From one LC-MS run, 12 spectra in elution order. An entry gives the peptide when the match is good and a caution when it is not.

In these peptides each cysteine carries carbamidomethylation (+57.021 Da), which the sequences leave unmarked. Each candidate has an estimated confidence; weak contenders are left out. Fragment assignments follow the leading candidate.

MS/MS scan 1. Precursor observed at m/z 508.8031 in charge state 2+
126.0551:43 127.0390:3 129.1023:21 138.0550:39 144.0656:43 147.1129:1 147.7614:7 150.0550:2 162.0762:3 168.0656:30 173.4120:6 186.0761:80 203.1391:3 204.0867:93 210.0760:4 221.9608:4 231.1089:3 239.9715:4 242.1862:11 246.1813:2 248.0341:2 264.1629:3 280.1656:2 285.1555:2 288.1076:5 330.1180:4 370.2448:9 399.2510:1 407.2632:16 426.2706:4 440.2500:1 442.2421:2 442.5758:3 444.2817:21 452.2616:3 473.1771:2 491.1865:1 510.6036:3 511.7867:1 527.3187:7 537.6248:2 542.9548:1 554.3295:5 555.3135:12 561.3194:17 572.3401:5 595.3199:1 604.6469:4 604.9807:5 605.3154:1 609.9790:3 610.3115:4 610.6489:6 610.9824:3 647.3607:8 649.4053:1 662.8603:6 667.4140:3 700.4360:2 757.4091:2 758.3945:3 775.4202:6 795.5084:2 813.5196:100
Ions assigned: no ion series assigned
Assignment: unknown

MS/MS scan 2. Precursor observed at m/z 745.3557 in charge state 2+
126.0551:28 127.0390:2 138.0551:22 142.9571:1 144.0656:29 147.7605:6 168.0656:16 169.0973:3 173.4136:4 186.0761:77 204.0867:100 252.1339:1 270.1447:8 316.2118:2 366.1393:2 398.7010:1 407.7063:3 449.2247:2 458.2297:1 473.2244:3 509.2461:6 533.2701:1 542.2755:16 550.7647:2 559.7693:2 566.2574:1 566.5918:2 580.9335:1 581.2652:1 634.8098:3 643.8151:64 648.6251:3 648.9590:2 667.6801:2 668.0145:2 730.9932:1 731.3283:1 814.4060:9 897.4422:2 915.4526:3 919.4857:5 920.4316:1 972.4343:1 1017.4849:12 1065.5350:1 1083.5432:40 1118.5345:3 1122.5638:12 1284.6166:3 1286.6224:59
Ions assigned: 169.10 -> b2, 473.22 -> b3, 509.25 -> y8^2+, 920.43 -> y7, 1017.48 -> y8
Assignment: APT[+203.0794]PGT[+203.0794]ASREP [15%]; alternatively APT[+203.0794]PGTAS[+203.0794]REP [10%]; alternatively something else [75%]
The doubt is over which residue is modified.

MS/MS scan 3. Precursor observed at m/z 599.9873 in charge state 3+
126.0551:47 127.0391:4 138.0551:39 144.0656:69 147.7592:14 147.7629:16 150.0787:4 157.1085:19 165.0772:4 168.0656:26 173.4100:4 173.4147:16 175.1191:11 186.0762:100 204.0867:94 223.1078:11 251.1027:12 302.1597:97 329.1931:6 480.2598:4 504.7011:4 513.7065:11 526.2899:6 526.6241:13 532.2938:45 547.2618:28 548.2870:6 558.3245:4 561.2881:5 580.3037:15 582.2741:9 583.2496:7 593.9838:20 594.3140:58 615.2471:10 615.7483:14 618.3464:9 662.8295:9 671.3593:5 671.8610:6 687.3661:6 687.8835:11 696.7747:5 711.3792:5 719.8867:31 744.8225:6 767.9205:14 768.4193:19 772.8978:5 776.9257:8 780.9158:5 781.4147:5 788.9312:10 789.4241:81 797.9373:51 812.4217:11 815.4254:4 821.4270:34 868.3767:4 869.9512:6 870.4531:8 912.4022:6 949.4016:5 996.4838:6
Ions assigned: 157.11 -> y1-H2O, 175.12 -> y1, 329.19 -> y3, 593.98 -> precursor-H2O^3+, 594.31 -> precursor-NH3^3+, 772.90 -> y11^2+, 812.42 -> b12^2+, 821.43 -> y12^2+
Assignment: RPPT[+203.0794]T[+203.0794]APSRVPGR [15%]; alternatively RPPT[+203.0794]TAPS[+203.0794]RVPGR [10%]; alternatively RPPTT[+203.0794]APS[+203.0794]RVPGR [10%]; alternatively something else [65%]
The doubt is over which residue is modified.

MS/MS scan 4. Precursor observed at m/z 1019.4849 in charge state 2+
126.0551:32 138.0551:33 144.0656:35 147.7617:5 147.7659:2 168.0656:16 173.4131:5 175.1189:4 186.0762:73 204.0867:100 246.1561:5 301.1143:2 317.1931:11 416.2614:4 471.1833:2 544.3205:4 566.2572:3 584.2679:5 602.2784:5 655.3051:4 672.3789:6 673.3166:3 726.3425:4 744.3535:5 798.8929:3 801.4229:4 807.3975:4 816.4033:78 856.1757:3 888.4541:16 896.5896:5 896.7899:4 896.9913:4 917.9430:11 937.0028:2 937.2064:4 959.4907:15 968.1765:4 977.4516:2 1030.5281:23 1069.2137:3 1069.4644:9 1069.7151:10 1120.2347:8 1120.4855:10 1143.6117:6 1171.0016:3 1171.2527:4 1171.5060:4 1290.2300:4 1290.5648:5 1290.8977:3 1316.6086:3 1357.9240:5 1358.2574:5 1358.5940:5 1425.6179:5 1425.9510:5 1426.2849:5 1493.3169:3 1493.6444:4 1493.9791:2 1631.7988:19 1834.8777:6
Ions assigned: 175.12 -> y1, 246.16 -> y2, 301.11 -> b3, 317.19 -> y3, 416.26 -> y4, 544.32 -> y5, 672.38 -> y6, 801.42 -> y7, 888.45 -> y8, 917.94 -> y14-H2O^2+, 959.49 -> y9, 1030.53 -> y10, 1143.61 -> y11, 1834.88 -> y14-H2O
Assignment: GQDS[+203.0794]T[+203.0794]IAASEQQVAAR [90%]
Modifications: an N-acetylhexosamine on S4 and an N-acetylhexosamine on T5
Matched intensity: 17%
Bond coverage: 12 of 15
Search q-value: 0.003
Protein match: Versican core protein (VCAN, P13611)

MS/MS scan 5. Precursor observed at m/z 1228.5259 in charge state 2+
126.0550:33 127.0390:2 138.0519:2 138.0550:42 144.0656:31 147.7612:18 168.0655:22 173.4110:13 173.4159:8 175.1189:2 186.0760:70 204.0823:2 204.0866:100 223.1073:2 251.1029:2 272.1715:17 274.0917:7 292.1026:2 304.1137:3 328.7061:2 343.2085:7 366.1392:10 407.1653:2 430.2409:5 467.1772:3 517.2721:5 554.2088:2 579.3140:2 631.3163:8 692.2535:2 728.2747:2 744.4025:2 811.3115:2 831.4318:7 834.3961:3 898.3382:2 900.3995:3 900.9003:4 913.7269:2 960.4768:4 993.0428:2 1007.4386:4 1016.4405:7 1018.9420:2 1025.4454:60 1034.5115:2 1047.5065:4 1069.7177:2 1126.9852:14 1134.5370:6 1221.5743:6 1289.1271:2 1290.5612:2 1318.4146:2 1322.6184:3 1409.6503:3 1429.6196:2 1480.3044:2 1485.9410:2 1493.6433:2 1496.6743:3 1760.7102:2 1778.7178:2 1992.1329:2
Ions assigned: 175.12 -> y1, 223.11 -> a2, 251.10 -> b2, 272.17 -> y2, 343.21 -> y3, 430.24 -> y4, 467.18 -> b4, 517.27 -> y5, 631.32 -> y6, 744.40 -> y7, 831.43 -> y8, 960.48 -> y9, 1047.51 -> y10, 1134.54 -> y11, 1221.57 -> y12, 1322.62 -> y13, 1409.65 -> y14
Assignment: SYSES[+203.0794]S[+203.0794]STSSSESLNSSAPR [15%]; alternatively SYSESS[+203.0794]S[+203.0794]TSSSESLNSSAPR [10%]; alternatively SYS[+203.0794]ES[+203.0794]SSTSSSESLNSSAPR [10%]; alternatively something else [65%]
The doubt is over which residue is modified.

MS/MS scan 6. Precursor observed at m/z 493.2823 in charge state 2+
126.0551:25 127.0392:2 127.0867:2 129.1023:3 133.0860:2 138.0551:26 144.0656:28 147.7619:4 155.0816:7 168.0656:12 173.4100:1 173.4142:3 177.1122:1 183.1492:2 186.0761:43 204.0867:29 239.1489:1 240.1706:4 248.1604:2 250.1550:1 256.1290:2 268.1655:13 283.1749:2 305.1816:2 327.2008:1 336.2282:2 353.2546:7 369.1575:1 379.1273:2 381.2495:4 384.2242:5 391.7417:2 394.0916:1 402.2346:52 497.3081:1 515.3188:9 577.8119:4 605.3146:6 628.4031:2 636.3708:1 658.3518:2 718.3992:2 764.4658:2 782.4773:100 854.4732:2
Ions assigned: no ion series assigned
Assignment: unassigned

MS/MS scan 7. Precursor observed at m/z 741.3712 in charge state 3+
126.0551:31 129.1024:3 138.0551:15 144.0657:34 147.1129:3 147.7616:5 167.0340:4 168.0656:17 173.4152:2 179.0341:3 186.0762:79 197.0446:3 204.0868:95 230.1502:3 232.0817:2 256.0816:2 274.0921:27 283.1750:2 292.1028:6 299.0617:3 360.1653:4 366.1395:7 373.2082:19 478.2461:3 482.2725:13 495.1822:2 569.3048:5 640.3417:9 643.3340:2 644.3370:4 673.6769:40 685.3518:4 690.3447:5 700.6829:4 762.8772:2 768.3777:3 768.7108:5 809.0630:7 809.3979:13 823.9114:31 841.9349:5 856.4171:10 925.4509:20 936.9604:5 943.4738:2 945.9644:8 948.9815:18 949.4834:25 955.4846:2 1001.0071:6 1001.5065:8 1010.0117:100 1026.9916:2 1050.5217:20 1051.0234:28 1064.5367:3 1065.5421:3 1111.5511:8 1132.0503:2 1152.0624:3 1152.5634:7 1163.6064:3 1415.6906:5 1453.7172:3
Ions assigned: 129.10 -> y1-H2O, 147.11 -> y1, 373.21 -> y3, 478.25 -> y8^2+, 569.30 -> b5, 640.34 -> b6, 644.34 -> y5, 856.42 -> y7, 925.45 -> b15^2+, 955.48 -> y8, 1111.55 -> precursor^2+
Assignment: RVPSEAPPT[+203.0794]EVPDRDPEK [35%]; alternatively something else [65%]

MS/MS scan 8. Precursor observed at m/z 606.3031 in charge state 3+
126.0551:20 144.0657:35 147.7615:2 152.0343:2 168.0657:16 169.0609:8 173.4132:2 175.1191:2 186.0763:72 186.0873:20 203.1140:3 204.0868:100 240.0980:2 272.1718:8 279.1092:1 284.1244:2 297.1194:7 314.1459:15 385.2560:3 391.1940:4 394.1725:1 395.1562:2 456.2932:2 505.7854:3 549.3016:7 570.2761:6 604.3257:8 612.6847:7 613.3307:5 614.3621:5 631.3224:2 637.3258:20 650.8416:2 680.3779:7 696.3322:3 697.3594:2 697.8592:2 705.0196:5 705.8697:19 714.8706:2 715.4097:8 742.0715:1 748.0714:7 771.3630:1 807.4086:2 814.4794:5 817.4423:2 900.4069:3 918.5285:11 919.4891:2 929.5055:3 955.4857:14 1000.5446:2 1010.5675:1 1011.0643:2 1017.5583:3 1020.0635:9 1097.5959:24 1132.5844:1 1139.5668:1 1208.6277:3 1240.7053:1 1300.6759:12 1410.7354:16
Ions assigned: no ion series assigned
Assignment: not identified

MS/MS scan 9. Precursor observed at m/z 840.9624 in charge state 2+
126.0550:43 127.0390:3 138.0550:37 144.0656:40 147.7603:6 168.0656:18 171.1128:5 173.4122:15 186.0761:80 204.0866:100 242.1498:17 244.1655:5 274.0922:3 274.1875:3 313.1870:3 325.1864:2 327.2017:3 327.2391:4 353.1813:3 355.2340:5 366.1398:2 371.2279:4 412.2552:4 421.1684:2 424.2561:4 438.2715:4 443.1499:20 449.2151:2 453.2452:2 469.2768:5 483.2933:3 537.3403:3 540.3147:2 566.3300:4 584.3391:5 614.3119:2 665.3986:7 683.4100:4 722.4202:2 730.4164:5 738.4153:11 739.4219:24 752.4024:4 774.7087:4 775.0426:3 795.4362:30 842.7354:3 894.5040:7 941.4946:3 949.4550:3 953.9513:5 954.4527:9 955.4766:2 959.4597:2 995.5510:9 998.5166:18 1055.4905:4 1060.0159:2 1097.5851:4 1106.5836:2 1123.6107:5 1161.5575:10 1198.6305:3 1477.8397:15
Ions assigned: 171.11 -> b2, 242.15 -> b3, 244.17 -> y2, 327.24 -> a4, 355.23 -> b4, 412.26 -> y4, 469.28 -> y5, 483.29 -> b5, 540.31 -> y6, 566.33 -> b6-H2O, 584.34 -> b6, 665.40 -> b7-H2O, 683.41 -> b7, 722.42 -> b8-H2O, 941.49 -> y8, 998.52 -> y9, 1097.59 -> y10, 1198.63 -> y11
Assignment: VAALQTVGPT[+203.0794]AGPAPK [85%]; alternatively something else [15%]
Modifications: an N-acetylhexosamine on T10
Matched intensity: 15%
Bond coverage: 11 of 15
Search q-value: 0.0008
Protein match: Uncharacterized protein KIAA2013 (KIAA2013, Q8IYS2)

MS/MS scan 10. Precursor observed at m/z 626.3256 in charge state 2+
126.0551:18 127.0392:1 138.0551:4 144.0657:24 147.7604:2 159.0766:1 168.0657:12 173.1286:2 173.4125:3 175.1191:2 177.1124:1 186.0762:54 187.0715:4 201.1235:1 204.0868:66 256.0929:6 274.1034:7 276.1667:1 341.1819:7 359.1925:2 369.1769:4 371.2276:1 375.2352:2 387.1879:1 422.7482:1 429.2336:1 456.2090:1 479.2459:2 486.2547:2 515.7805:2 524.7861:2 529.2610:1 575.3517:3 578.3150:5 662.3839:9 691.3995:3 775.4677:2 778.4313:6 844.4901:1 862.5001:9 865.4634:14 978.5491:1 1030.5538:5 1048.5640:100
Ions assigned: 159.08 -> a2, 173.13 -> SL-CO internal, 175.12 -> y1, 187.07 -> b2, 201.12 -> SL internal, 256.09 -> b3-H2O, 274.10 -> b3, 359.19 -> a4, 369.18 -> b4-H2O, 387.19 -> b4, 456.21 -> b5-H2O, 479.25 -> y2, 578.32 -> y3, 691.40 -> y4, 778.43 -> y5, 865.46 -> y6, 978.55 -> y7
Assignment: ADSLSSLVT[+203.0794]R [85%]; alternatively something else [15%]
Modifications: an N-acetylhexosamine on T9
Matched intensity: 16%
Bond coverage: 8 of 9
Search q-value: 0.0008
Protein match: Laminin subunit gamma-2 (LAMC2, Q13753)

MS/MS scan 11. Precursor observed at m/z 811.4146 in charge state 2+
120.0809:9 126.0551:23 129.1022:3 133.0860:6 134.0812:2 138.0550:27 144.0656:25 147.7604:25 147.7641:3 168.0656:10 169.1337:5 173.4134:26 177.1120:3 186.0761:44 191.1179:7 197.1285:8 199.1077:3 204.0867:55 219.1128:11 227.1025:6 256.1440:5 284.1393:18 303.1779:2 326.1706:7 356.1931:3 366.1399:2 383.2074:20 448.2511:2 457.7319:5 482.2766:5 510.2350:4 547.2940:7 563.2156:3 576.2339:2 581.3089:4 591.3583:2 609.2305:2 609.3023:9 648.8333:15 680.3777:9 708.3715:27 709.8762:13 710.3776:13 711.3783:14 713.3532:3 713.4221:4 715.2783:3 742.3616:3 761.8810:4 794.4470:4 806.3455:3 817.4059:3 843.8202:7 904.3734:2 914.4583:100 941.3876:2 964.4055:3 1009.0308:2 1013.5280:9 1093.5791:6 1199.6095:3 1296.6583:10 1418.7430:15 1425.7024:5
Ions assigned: 169.13 -> a2, 197.13 -> b2, 326.17 -> b3, 383.21 -> PWV internal, 457.73 -> y7^2+, 510.24 -> PEPW internal, 581.31 -> a5, 609.30 -> b5, 648.83 -> y10^2+, 680.38 -> a6, 708.37 -> b6, 713.35 -> y11^2+, 761.88 -> y12^2+, 817.41 -> y6, 914.46 -> y7, 1013.53 -> y8, 1199.61 -> y9, 1296.66 -> y10, 1425.70 -> y11
Assignment: VPEPWVPPS[+203.0794]SAPR [45%]; alternatively VPEPWVPPSS[+203.0794]APR [40%]; alternatively something else [15%]
The doubt is over which residue is modified.
Protein match: Junctional sarcoplasmic reticulum protein 1 (JSRP1, Q96MG2)

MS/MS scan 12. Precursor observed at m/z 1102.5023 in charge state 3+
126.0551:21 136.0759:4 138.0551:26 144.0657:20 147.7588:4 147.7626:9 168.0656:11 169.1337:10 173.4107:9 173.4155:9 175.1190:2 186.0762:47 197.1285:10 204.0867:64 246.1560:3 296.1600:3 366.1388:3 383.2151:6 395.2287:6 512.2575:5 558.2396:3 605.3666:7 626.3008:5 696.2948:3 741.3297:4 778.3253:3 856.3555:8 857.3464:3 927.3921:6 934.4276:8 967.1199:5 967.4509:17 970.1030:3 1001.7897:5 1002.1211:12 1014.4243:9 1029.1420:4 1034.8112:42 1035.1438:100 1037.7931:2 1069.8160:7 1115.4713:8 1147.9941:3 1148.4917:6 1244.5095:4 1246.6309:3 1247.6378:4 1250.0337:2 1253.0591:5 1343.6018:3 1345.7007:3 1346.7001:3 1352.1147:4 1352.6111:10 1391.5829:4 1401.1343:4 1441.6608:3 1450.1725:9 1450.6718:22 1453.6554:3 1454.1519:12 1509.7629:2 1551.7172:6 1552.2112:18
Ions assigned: no ion series assigned
Assignment: not identified

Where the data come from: The specimen is from Homo sapiens. The study probes the ovarian cancer O-glycoproteome for Tn-carrying glycopeptides that bind the dendritic cell lectin MGL, using lectin weak affinity chromatography with MGL or VVA on glycoengineered ovarian cancer cells (COSMC knockout SimpleCells) and tumor tissues. These runs are VVA-enriched glycopeptides from total cell lysate or secretome of two ovarian cancer cell lines. Sample conditions: strain: OVCAR-3; material: secretome (conditioned culture medium); genotype: COSMC knockout (SimpleCell); medium: RPMI 1640 with 10% fetal calf serum; health: ovarian cancer; extract: VVA lectin weak affinity chromatography Tn-glycopeptide enrichment. Proteolysis: trypsin. Recorded with HCD fragmentation (instrument: Orbitrap Fusion).